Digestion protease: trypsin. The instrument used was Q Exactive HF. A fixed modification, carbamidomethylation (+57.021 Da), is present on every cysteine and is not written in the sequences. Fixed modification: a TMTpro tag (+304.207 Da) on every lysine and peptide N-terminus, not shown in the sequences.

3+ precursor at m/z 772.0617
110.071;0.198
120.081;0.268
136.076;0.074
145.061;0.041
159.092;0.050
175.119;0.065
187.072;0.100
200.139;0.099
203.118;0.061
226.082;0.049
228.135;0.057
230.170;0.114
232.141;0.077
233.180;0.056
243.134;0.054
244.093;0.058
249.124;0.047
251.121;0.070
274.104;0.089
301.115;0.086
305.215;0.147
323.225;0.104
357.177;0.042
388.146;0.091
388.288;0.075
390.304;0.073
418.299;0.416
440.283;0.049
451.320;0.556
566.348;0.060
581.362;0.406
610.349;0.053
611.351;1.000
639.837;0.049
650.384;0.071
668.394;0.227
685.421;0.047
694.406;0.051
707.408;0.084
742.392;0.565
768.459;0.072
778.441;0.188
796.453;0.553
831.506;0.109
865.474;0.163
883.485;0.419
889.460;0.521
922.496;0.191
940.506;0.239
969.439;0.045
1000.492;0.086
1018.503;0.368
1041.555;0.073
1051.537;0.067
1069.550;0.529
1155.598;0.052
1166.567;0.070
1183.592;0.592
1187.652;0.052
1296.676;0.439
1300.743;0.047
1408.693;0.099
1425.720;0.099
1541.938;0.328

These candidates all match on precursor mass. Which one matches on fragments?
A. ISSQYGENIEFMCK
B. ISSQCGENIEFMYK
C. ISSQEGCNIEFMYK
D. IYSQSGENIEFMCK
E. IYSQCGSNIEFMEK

Result: D, IYSQSGENIEFMCK. Matched b and y fragment ions: 12 for A, 2 for B, 3 for C, 15 for D and 5 for E.

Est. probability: 0.99
Peak annotations:
- 120.081: immonium F
- 136.076: immonium Y
- 145.061: internal-SG
- 187.072: internal-GE
- 200.139: internal-NI-28
- 226.082: internal-EN-18
- 228.135: internal-NI
- 243.134: internal-IE
- 244.093: internal-EN
- 274.104: internal-SGE
- 301.115: internal-GEN
- 305.215: tag ion
- 357.177: internal-ENI
- 388.146: internal-SGEN
- 390.304: a1
- 418.299: b1
- 451.320: y1
- 581.362: b2
- 611.351: y2
- 650.384: b3-18
- 668.394: b3
- 742.392: y3
- 768.459: a4
- 778.441: b4-18
- 796.453: b4
- 865.474: b5-18
- 883.485: b5
- 889.460: y4
- 922.496: b6-18
- 940.506: b6
- 1000.492: y5-18
- 1018.503: y5
- 1041.555: a7
- 1051.537: b7-18
- 1069.550: b7
- 1155.598: a8
- 1166.567: b8-17
- 1183.592: b8
- 1296.676: b9
- 1408.693: b10-17
- 1425.720: b10